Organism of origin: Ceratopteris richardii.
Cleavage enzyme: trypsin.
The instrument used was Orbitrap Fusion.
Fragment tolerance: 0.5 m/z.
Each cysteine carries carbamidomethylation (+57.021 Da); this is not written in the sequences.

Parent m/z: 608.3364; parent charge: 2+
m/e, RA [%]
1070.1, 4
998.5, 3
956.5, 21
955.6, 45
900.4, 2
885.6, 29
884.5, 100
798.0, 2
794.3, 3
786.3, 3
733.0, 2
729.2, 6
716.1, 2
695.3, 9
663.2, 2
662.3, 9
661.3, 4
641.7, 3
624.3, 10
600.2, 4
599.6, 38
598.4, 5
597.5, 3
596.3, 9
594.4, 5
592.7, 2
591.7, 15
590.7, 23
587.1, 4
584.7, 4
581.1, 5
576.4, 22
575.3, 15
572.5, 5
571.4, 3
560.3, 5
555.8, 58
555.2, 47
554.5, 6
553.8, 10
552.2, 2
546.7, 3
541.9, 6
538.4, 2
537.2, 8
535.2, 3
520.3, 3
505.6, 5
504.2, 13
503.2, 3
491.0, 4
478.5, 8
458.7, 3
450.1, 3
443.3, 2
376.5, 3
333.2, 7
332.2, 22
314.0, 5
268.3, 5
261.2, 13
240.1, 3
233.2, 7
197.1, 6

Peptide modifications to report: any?
Affirmative: oxidation on M1.

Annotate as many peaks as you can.
575.3 y5; 884.5 y8; 955.6 y9; 261.2 b2; 332.2 b3; 998.5 b9; 624.3 b6-NH3; 233.2 a2; 599.6 precursor-H2O++; 885.6 y8 isotope; 956.5 y9 isotope

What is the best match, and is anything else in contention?
M(ox)IAPLVDELAK
Est. probability: 0.99
Other candidates: none found

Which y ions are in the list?
y5, y8 and y9.